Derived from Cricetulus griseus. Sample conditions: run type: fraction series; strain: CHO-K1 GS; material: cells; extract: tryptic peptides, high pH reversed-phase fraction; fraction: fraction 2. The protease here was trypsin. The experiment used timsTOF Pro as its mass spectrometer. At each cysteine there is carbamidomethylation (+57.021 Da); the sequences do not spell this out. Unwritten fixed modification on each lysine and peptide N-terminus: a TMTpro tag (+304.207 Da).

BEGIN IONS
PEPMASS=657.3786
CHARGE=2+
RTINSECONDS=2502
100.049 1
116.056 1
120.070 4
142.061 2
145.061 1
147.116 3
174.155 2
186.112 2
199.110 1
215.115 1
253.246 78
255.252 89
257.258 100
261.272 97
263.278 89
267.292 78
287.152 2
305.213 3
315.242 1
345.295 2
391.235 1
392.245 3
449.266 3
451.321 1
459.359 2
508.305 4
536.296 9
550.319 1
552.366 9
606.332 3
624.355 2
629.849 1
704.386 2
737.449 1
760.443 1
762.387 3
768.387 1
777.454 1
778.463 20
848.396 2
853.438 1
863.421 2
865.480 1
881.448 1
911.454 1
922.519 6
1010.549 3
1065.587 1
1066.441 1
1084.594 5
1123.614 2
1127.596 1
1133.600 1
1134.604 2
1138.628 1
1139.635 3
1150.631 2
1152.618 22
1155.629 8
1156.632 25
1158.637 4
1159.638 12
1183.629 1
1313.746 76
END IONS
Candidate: SGSPETK (prob. 90%)
Mods: only the fixed ones
Share of listed intensity explained: 17%
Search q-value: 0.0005
Stretches of unproven order: P4-E5
Peak assignments:
- 305.21: cleaved tag
- 392.25: b1+
- 449.27: b2+
- 451.32: y1+
- 508.31: a3+
- 536.30: b3+
- 552.37: y2+
- 760.44: y4-H2O+
- 762.39: b5+
- 778.46: y4+
- 865.48: y5+
- 922.52: y6+
- 1313.75: parent+